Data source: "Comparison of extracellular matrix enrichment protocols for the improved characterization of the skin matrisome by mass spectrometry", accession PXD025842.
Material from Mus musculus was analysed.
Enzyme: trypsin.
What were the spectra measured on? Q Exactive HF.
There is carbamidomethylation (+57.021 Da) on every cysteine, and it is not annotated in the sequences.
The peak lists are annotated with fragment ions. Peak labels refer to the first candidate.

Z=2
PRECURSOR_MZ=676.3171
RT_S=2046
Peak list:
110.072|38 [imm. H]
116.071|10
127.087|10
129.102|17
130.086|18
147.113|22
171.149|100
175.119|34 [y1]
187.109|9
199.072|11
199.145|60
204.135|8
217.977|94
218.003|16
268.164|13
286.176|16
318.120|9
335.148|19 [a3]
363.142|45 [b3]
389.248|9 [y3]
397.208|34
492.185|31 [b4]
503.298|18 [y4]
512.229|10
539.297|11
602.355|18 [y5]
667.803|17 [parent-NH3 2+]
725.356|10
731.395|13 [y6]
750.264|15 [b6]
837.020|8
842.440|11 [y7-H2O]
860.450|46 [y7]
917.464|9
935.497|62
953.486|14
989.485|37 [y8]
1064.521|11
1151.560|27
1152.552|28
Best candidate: (-17.03)-QNHEEEVNTLR
Assignment confidence: 99%
PTMs: cyclisation to pyroglutamate on the N-terminus
Mass error: +2.4 ppm
Share of listed intensity explained: 35%
Cleavages seen: 7 of 10
From protein: Keratin, type I cuticular Ha3-II (Krt33b, Q61897)
Residues: 192-202